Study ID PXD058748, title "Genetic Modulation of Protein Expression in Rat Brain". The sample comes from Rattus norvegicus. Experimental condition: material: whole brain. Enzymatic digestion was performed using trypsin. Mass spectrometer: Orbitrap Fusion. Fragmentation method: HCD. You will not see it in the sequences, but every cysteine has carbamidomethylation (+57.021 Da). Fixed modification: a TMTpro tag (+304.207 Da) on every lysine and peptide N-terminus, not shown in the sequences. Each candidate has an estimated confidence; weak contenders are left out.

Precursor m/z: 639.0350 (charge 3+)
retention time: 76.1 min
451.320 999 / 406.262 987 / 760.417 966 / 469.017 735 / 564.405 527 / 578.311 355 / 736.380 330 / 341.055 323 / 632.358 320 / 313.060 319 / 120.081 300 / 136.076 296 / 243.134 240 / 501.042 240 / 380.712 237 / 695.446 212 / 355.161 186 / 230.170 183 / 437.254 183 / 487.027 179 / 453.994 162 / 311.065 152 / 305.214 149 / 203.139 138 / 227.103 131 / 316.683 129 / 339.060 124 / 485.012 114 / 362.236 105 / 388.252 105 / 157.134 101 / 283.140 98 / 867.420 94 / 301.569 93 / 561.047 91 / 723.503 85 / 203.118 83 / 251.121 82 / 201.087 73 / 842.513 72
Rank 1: TPEQLEAFMLK, firm
Mods: only the fixed ones | Explained intensity: 50% | Bonds covered: 7 of 10 | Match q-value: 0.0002 | Source protein: Proton-coupled zinc antiporter SLC30A9, mitochondrial (Slc30a9, A0A8I5ZUD8) | Organism: Rattus norvegicus | Precursor neutral mass: 1914.083 Da
Fragment annotation:
mz,ion
451.320,y1
406.262,b1
760.417,b4
564.405,y2
632.358,b3
120.081,immonium F
243.134,internal LE
695.446,y3
355.161,internal PEQ
305.214,intact tag
227.103,internal PE
201.087,internal EA
842.513,y4